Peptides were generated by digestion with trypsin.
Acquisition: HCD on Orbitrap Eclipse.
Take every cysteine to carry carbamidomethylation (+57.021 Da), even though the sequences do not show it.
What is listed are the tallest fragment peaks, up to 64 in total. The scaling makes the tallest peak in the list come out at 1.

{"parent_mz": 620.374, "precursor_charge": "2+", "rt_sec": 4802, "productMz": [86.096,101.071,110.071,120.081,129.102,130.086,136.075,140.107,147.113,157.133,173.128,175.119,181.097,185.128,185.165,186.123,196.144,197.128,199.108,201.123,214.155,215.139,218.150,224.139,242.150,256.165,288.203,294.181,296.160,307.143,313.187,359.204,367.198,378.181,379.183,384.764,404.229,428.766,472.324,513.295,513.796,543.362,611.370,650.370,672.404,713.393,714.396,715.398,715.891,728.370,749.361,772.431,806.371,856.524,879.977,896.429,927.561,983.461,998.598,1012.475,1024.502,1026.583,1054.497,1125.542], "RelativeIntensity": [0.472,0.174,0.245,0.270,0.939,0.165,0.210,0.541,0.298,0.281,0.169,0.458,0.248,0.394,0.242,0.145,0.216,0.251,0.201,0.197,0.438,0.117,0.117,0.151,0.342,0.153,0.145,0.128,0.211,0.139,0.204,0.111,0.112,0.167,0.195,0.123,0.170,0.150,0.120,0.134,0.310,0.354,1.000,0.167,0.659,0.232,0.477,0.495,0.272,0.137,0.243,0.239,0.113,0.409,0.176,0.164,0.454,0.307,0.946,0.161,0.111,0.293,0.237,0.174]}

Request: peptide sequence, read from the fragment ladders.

Precursor (2+) at m/z 620.374: neutral mass 1238.733 Da.

y ions, from the C-terminus, starting at water plus a proton (19.018):
y1 175.119: +156.101 = R
y2 288.203: +113.084 = L/I
y(n) 472.324: +184.121 = a gap (could be A + L/I, in either order)
y(n) 543.362: +71.038 = A
y(n) 672.404: +129.042 = E
y(n) 856.524: +184.120 = a gap (could be A + L/I, in either order)
y(n) 927.561: +71.037 = A
y(n) 998.598: +71.037 = A
From the last y ion up to MH+: 241.14 = a gap (could be L/I + Q, in either order)

In the b series, reading runs from the N-terminus and begins at a proton (1.007):
b2 242.150: +241.143 = a gap (could be L/I + Q, in either order)
b3 313.187: +71.037 = A

From these steps alone: (241.143 Da)AA(184.120 Da)EA(184.121 Da)LR. Leu and Ile weigh the same, so both are written L.

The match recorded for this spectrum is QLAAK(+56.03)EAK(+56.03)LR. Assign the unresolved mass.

241.143: QL, 241.143 by calculation
184.120: K(+56.03), 184.121 by calculation
184.121: K(+56.03), 184.121 by calculation
Its calculated mass is 1238.735 Da, and the precursor gives 1238.733.

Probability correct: 0.90
Fragment matches: imm L/I = 86.096 | a1+ = 101.071 | y1+ = 175.119 | a2+ = 214.155 | b2-H2O+ = 224.139 | b2+ = 242.150 | internal LAA = 256.165 | y2+ = 288.203 | b3-NH3+ = 296.160 | b3+ = 313.187 | b4-NH3+ = 367.198 | y6++ = 428.766 | y3+ = 472.324 | y4+ = 543.362 | precursor-H2O++ = 611.370 | y5+ = 672.404 | y6+ = 856.524 | y7+ = 927.561 | y8+ = 998.598